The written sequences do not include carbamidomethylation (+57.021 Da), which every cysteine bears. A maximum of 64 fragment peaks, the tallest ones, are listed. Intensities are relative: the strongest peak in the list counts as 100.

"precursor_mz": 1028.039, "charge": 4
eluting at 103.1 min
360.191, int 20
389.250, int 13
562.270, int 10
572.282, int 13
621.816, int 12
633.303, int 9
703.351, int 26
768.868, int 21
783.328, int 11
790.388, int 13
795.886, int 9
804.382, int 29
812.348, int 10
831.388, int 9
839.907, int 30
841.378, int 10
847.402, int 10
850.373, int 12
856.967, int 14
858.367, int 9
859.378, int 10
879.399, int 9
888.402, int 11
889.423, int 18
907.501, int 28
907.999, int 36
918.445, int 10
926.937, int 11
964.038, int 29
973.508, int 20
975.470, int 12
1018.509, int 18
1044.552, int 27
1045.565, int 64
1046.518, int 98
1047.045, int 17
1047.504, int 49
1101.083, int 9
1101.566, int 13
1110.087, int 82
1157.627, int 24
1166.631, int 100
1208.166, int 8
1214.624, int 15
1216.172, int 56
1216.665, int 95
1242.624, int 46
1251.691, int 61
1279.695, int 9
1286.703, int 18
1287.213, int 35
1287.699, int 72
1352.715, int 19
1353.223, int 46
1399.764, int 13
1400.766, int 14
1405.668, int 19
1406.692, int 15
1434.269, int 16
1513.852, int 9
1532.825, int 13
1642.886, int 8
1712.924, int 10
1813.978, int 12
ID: GNYAERVGAGAPVYMAAVLEYLTAEILELAGNAARDNKK - confident
Monoisotopic mass: 4108.1052 Da; Matched intensity: 82%; Bonds covered: 23 of 38
Ion assignments:
360.191, int 20 = internal-PVY
389.250, int 13 = y3
562.270, int 10 = internal-PVYMA
572.282, int 13 = b12 2+
621.816, int 12 = b13 2+
633.303, int 9 = internal-PVYMAA
703.351, int 26 = b14 2+
768.868, int 21 = b15 2+
783.328, int 11 = unassigned
790.388, int 13 = b7
795.886, int 9 = b16-NH3 2+
804.382, int 29 = b16 2+
812.348, int 10 = unassigned
831.388, int 9 = b17-NH3 2+
839.907, int 30 = b17 2+
841.378, int 10 = unassigned
847.402, int 10 = b8
850.373, int 12 = unassigned
856.967, int 14 = y16 2+
858.367, int 9 = unassigned
859.378, int 10 = unassigned
879.399, int 9 = unassigned
888.402, int 11 = unassigned
889.423, int 18 = b18 2+
907.501, int 28 = y17 2+
907.999, int 36 = y17 2+ M+1
918.445, int 10 = b9
926.937, int 11 = unassigned
964.038, int 29 = y18 2+
973.508, int 20 = y9
975.470, int 12 = b10
1018.509, int 18 = a11
1044.552, int 27 = y10
1045.565, int 64 = y19 2+
1046.518, int 98 = b11
1047.045, int 17 = unassigned
1047.504, int 49 = unassigned
1101.083, int 9 = y20-H2O 2+
1101.566, int 13 = y20-NH3 2+
1110.087, int 82 = y20 2+
1157.627, int 24 = y11
1166.631, int 100 = y21 2+
1208.166, int 8 = unassigned
1214.624, int 15 = a13
1216.172, int 56 = y22 2+
1216.665, int 95 = y22 2+ M+1
1242.624, int 46 = b13
1251.691, int 61 = y23 2+
1279.695, int 9 = unassigned
1286.703, int 18 = y12
1287.213, int 35 = y24 2+
1287.699, int 72 = unassigned
1352.715, int 19 = y25 2+
1353.223, int 46 = y25 2+ M+1
1399.764, int 13 = y13
1400.766, int 14 = y13 M+1
1405.668, int 19 = b14
1406.692, int 15 = unassigned
1434.269, int 16 = y26 2+
1513.852, int 9 = unassigned
1532.825, int 13 = unassigned
1642.886, int 8 = unassigned
1712.924, int 10 = y16
1813.978, int 12 = y17

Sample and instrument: Source organism: Homo sapiens. The digesting enzyme was trypsin. The fragments were produced by HCD.